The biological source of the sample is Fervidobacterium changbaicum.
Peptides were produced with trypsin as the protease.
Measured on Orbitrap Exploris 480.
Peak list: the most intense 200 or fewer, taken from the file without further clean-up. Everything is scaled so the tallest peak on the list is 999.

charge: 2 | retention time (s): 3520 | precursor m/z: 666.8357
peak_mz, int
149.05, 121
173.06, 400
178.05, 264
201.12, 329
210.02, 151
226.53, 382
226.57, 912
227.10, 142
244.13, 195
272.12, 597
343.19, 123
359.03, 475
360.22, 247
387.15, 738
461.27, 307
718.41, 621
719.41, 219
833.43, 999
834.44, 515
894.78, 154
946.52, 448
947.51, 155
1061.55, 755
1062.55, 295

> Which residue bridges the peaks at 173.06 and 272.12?
A gap of 99.06 fits valine (V), residue mass 99.07.

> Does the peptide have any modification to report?
No, nothing to report.

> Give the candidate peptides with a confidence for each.
DGVDIDGSLTNVK (99%)

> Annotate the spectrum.
* 360.22 = y3
* 461.27 = y4
* 718.41 = y7
* 833.43 = y8
* 946.52 = y9
* 1061.55 = y10
* 173.06 = b2
* 272.12 = b3
* 387.15 = b4
* 343.19 = y3-NH3
* 244.13 = a3
* 201.12 = SL internal
* 719.41 = y7+i
* 834.44 = y8+i
* 1062.55 = y10+i

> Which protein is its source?
Uncharacterized protein (CBS1_07155, A0AAE5XCQ6), residues 45 to 57.

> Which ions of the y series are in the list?
y3, y4, y7, y8, y9 and y10.

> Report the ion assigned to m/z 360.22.
The ion y3 accounts for m/z 360.22: the last 3 residues (NVK), charge 1+.

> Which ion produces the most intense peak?
Peak at m/z 833.43, assigned y8: the last 8 residues (DGSLTNVK), charge 1+.